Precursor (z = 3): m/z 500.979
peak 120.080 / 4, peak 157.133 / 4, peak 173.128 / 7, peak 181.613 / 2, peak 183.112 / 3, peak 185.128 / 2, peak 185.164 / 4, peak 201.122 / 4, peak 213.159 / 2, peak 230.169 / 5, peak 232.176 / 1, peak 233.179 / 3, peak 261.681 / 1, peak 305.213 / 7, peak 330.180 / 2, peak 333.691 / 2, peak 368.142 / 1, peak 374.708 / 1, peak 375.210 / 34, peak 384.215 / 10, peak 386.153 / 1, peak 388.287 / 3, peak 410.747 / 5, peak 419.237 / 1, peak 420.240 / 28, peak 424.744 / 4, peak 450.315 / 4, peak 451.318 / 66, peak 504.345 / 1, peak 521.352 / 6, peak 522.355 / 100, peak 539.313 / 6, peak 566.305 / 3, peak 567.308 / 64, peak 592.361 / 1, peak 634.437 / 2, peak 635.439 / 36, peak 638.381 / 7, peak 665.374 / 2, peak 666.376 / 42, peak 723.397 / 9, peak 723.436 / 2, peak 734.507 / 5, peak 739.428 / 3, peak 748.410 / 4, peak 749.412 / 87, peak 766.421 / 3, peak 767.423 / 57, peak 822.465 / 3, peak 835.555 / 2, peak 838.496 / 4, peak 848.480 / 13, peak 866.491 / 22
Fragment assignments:
mz,ion
120.080,imm(F)
157.133,LA-CO internal
173.128,VT-CO internal
183.112,VT-H2O internal
185.128,LA internal
185.164,VL-CO internal
201.122,VT internal
213.159,VL internal
261.681,y2++
305.213,intact tag
420.240,b1
451.318,y1
504.345,y2-H2O
522.355,y2
539.313,a2
567.308,b2
635.439,y3
638.381,a3
666.376,b3
734.507,y4
739.428,a4
749.412,b4-H2O
767.423,b4
835.555,y5
838.496,a5
848.480,b5-H2O
866.491,b5
Plausible peptides:
- (+304.21)-DFVTVLAK(+304.21) (prob. 0.99)
PTMs: a TMTpro tag on the N-terminus and a TMTpro tag on K8
Molecular formula: C58[13C]14H119N11[15N]4O18
Explained intensity: 83%
Observed mass: 1499.915 Da
Stretches of unproven order: none

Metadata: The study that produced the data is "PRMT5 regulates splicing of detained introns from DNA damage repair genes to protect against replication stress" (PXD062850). This sample is of Homo sapiens origin. Sample conditions: material: Merkel cell carcinoma cells. The digestion used trypsin. Fragment spectra were generated by HCD and measured on Orbitrap Eclipse.